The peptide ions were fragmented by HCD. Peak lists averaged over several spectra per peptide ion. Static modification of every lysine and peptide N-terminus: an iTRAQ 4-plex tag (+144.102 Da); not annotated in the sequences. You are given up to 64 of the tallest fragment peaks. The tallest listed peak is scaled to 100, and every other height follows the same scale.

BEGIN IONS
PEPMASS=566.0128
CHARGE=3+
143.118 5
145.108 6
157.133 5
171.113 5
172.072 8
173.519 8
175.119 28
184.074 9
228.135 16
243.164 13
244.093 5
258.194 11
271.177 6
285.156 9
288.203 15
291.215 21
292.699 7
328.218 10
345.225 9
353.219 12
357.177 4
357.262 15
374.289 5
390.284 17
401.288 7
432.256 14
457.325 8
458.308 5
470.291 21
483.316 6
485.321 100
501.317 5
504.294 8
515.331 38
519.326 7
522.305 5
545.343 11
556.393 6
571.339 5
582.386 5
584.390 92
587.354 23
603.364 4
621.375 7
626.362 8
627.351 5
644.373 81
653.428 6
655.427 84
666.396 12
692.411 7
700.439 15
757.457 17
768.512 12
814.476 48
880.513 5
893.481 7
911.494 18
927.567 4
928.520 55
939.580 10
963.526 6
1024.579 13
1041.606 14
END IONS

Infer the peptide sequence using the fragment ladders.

The precursor at m/z 566.0128 with charge 3+ has a neutral mass of 1695.017 Da.

y ladder (C-terminus first), start = water + proton (19.018):
y1 175.119: +156.101 = R
y2 288.203: +113.084 = L/I
y3 401.288: +113.085 = L/I
y4 515.331: +114.043 = N
y5 644.373: +129.042 = E
y6 757.457: +113.084 = L/I
y7 814.476: +57.019 = G
y8 928.520: +114.044 = N
y9 1041.606: +113.086 = L/I
Intact peptide (MH+) less the final y ion: 654.42 = an unresolved gap

b-ion series, N-terminus onward, starting at 1.007 (a proton):
b1 258.194: +257.187 = L/I with the terminal +144.10
b2 357.262: +99.068 = V
b3 485.321: +128.059 = Q
b4 584.390: +99.069 = V
b5 655.427: +71.037 = A
b6 768.512: +113.085 = L/I
b8 939.580: +171.068 = a mass that would fit G + N

The matched peptide reads IVQVALNGLENILR and has a calculated mass of 1695.016 Da. These steps cannot tell L from I.

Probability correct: 99%
Peak annotations: 485.321 -> b3, 584.390 -> b4, 655.427 -> b5, 644.373 -> y5, 928.520 -> y8, 814.476 -> y7, 515.331 -> y4, 175.119 -> y1, 911.494 -> y8-NH3, 757.457 -> y6, 228.135 -> VQ internal, 288.203 -> y2, 357.262 -> b2, 1041.606 -> y9, 1024.579 -> y9-NH3, 768.512 -> b6, 258.194 -> b1, 939.580 -> b8, 285.156 -> LNG internal, 457.325 -> a3, 626.362 -> y5-H2O, 172.072 -> NG internal, 401.288 -> y3, 271.177 -> y2-NH3, 556.393 -> a4, 145.108 -> whole tag, 143.118 -> VA-CO internal, 244.093 -> EN internal, 627.351 -> y5-NH3, 171.113 -> VA internal, 357.177 -> LEN internal